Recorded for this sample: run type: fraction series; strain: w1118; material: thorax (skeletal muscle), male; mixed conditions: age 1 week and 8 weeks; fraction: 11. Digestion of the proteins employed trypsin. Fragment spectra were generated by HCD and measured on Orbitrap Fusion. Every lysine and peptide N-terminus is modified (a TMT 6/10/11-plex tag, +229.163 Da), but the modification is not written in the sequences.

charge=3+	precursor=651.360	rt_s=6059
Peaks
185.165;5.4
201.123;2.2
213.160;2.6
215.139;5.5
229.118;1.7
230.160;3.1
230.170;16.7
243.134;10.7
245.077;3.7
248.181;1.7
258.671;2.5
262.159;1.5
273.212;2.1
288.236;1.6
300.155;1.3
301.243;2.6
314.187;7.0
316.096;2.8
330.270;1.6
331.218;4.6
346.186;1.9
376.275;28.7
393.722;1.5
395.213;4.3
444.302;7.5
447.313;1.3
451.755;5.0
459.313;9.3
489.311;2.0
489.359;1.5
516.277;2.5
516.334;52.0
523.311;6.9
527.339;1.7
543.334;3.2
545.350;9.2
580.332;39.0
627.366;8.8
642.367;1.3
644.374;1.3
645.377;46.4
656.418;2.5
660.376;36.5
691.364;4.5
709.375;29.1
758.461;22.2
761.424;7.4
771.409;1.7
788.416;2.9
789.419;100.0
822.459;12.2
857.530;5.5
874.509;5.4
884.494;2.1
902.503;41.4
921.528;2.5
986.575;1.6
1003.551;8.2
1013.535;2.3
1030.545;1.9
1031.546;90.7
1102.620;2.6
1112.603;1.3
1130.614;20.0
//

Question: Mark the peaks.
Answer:
y1: 376.275
y2: 523.311
y2 2+: 262.159
y3: 580.332
y4: 709.375
y5: 822.459
y6: 921.528
b1: 331.218
b2: 444.302
b3: 545.350
b4: 660.376
b5: 789.419
b6: 902.503
b7: 1031.546
b8: 1130.614
y2-CH4SO: 459.313
y2-CH4SO 2+: 230.160
y3-CH4SO: 516.334
y4-CH4SO: 645.377
y4-H2O: 691.364
y4-H2O 2+: 346.186
y5-CH4SO: 758.461
y6-CH4SO: 857.530
y7-CH4SO: 986.575
b3-H2O: 527.339
b4-H2O: 642.367
b5-H2O: 771.409
b6-H2O: 884.494
b7-H2O: 1013.535
b8-H2O: 1112.603
a5: 761.424
a6: 874.509
a7: 1003.551
a8: 1102.620
internal-VI-CO: 185.165
internal-EV-CO: 201.123
internal-VI: 213.160
internal-LT: 215.139
internal-EV: 229.118
internal-EL: 243.134
internal-DE: 245.077
internal-IEG: 300.155
cleaved tag: 230.170

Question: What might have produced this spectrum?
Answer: {"TLTDELEVIEGM(+15.99)K": "99%"}

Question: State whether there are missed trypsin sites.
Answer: Zero.